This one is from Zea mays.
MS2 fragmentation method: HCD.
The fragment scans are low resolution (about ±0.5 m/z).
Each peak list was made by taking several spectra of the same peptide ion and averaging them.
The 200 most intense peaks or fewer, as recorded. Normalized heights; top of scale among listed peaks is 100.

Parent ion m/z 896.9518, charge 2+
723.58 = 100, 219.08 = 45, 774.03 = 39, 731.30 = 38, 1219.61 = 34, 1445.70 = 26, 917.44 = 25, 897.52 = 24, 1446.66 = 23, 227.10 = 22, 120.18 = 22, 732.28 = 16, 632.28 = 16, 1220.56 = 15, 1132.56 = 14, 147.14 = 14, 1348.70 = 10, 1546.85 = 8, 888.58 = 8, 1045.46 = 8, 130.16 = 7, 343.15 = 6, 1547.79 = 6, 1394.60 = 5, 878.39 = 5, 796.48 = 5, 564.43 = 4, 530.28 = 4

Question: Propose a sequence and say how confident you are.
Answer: FVTPESSQGEVASLVDK 99%

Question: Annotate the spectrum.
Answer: 130.16 = y1-NH3+ | 147.14 = y1+ | 219.08 = a2+ | 343.15 = y3-H2O+ | 632.28 = y6+ | 723.58 = y14++ | 731.30 = y7+ | 732.28 = y7+ isotope | 774.03 = y15++ | 917.44 = y9+ | 1132.56 = y11+ | 1219.61 = y12+ | 1220.56 = y12+ isotope | 1348.70 = y13+ | 1445.70 = y14+ | 1446.66 = y14+ isotope | 1546.85 = y15+ | 1547.79 = y15+ isotope

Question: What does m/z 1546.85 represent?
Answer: That's y15+ at m/z 1546.85, in other words the last 15 residues (TPESSQGEVASLVDK), charge 1+.

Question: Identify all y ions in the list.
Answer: y1, y6, y7, y9, y11, y12, y13, y14 and y15.